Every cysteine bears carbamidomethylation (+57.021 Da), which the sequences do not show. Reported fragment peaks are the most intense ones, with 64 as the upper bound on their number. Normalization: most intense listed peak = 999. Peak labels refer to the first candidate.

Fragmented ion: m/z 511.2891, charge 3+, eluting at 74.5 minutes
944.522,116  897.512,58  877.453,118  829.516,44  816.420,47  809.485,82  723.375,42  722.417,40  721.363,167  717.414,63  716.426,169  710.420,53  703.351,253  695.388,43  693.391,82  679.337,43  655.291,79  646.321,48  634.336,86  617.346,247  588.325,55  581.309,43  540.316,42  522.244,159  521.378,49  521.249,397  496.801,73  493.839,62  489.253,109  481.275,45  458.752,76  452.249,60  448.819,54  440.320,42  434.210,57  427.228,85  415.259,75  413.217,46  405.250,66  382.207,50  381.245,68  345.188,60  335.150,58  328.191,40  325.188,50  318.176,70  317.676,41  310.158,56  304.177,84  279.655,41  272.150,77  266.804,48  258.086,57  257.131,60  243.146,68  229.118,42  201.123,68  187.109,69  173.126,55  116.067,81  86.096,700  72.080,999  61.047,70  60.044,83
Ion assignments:
imm V: 72.08
imm L/I: 86.10
internal DI-CO: 201.12
internal DI: 229.12
b2: 304.18
y7++: 415.26
b4: 489.25
b5: 588.33
y5: 617.35
b6: 703.35
y6: 716.43
b7: 816.42
y7: 829.52
y8: 944.52
Peptide: RFANVDIVDEIIK [0.98]
Formula: C69H114N18O21 | Theoretical neutral mass: 1530.8406 Da | Matched intensity: 46% | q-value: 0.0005 | Protein match: serine--tRNA ligase (L484_001167, W9RWJ2) | Precursor neutral mass: 1530.845 Da | Residues whose order the peaks leave open: R1-F2, A3-N4, D9-K13
Probable co-eluting peptide: LGANAILGVSLSVCR/3 at m/z 510.62, with y2 335.15, b5 427.23, y4 521.25, b6 540.32, y5 634.34, b8 710.42, y6 721.36, b9 809.49, y8 877.45

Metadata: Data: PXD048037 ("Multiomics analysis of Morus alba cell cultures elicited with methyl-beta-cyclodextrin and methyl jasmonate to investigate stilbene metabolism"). Organism of origin: Morus alba. Cleaved with trypsin. The peptide ions were fragmented by CID; the mass spectrometer was 6550 iFunnel Q-TOF LC/MS.